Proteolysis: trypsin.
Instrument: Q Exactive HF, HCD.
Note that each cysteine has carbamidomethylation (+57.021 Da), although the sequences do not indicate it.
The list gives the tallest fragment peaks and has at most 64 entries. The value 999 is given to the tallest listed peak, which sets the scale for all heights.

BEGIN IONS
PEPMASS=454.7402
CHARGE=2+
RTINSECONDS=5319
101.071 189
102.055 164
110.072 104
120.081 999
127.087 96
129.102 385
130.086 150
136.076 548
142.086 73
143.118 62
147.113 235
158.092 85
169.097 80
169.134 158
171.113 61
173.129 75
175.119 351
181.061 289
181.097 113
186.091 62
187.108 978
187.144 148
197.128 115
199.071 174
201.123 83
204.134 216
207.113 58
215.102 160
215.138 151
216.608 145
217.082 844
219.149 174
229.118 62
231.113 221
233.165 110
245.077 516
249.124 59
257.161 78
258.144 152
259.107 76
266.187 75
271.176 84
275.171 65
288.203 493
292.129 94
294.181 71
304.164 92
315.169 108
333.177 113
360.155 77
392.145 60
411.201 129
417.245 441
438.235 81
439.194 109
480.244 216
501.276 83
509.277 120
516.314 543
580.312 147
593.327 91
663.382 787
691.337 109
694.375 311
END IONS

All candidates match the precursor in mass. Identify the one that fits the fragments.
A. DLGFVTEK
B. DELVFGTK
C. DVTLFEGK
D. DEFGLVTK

Best fit: C

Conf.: 99%
Annotated peaks: 102.06 imm E, 120.08 imm F, 129.10 y1-H2O, 130.09 y1-NH3, 147.11 y1, 187.11 a2, 204.13 y2, 215.10 b2, 315.17 y3-H2O, 333.18 y3, 480.24 y4, 593.33 y5, 694.38 y6